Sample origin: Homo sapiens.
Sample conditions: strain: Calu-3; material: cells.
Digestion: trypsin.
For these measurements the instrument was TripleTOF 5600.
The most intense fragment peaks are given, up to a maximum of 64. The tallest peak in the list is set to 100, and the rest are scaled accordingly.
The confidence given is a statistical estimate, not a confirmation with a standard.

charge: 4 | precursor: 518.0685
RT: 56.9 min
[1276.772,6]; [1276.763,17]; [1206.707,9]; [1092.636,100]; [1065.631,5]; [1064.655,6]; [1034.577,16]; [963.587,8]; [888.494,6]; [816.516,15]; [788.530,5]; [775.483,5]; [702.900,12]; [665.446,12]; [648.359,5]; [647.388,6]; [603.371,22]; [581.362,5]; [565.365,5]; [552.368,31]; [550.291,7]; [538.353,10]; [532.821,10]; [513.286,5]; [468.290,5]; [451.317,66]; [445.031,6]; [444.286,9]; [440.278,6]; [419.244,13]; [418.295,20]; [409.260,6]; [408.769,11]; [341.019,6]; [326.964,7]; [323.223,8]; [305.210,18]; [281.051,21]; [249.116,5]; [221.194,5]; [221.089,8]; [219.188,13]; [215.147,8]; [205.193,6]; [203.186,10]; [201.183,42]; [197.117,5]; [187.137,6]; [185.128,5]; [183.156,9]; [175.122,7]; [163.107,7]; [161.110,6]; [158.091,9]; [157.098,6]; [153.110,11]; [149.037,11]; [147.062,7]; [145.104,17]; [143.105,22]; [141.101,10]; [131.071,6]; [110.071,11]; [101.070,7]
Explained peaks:
ion	m/z
y1 +K(+304.21)	451.317
y2 +T	552.368
y3 +L	665.446
b4	816.516
b4 2+	408.769
b5 +F	963.587
b6 +E	1092.636
b7 2+ +L	603.371
b8 +A	1276.763
b9 2+ +Q	702.900
y4-H2O	775.483
a4	788.530
imm. Q	101.070
Proposed sequence: (+304.21)-RLLEFELAQLTK(+304.21)
P(correct): 99%
Modifications: an iTRAQ 8-plex tag on the N-terminus and an iTRAQ 8-plex tag on K12 | Precursor error: -2.7 ppm | Share of listed intensity explained: 39% | Source protein: Rho-associated protein kinase 1 (ROCK1, Q13464) | Precursor neutral mass: 2068.245 Da | Order taken from the database: R1-E4